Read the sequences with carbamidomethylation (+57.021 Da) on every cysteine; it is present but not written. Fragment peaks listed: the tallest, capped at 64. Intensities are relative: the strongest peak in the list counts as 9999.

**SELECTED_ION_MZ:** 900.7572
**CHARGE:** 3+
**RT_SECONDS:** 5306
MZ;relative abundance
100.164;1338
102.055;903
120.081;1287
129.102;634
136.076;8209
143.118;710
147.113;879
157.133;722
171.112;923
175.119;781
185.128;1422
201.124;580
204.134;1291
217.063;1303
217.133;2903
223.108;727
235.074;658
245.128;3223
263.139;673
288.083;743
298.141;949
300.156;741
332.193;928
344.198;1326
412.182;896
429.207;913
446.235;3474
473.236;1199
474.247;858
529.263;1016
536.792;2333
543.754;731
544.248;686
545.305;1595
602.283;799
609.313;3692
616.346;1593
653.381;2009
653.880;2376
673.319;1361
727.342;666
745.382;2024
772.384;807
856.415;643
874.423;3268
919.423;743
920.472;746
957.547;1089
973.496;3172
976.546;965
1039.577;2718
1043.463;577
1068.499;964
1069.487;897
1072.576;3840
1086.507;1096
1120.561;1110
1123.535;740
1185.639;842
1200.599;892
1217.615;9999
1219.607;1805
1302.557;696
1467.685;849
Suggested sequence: ESVNNSLN[Deamidated]NLM[Oxidation]SYPFVEEAVNQGK
Confidence: 45%
Alternative assignments: ESVNN[Deamidated]SLNNLM[Oxidation]SYPFVEEAVNQGK, 35%; ESVNNSLNN[Deamidated]LM[Oxidation]SYPFVEEAVNQGK, 10%
Neutral mass: 2699.250 Da
Fragment ions under the best match: y1 = 147.113 | y2 = 204.134 | y3 = 332.193 | y4 = 446.235 | y5 = 545.305 | y6 = 616.346 | y7 = 745.382 | y8 = 874.423 | y9 = 973.496 | y10 = 1120.561 | y11 = 1217.615 | y11 2+ = 609.313 | b10 = 1086.507 | y1-H2O = 129.102 | y4-NH3 = 429.207 | y8-H2O = 856.415 | y11-NH3 = 1200.599 | b3-H2O = 298.141 | b4-H2O = 412.182 | b10-H2O = 1068.499 | b10-NH3 = 1069.487 | b12-H2O = 1302.557 | a1 = 102.055 | int(AV-CO) = 143.118 | int(AV) = 171.112 | int(SL) = 201.124 | int(M[Oxidation]S-H2O) = 217.063 | int(PF-CO) = 217.133 | int(M[Oxidation]S) = 235.074 | int(PF) = 245.128 | int(EAV) = 300.156 | int(PFV) = 344.198 | int(PFVE) = 473.236 | int(PFVEE) = 602.283 | int(PFVEEA) = 673.319 | imm F = 120.081 | imm Y = 136.076

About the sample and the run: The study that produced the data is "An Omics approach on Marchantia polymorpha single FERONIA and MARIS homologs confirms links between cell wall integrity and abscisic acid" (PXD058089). Species: Marchantia polymorpha. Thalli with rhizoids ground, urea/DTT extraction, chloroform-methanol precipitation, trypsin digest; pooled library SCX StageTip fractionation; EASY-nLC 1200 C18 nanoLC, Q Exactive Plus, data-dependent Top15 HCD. Conditions of this sample: run type: fraction series; material: thallus with rhizoids; pooled conditions: Tak-1, Tak-2, Mpfer-1, Mpmri-1; extract: strong cation exchange fractionation; fraction: SCX fraction 5. The digest was prepared with trypsin. The mass spectrometer used was Q Exactive Plus, with HCD as the fragmentation method.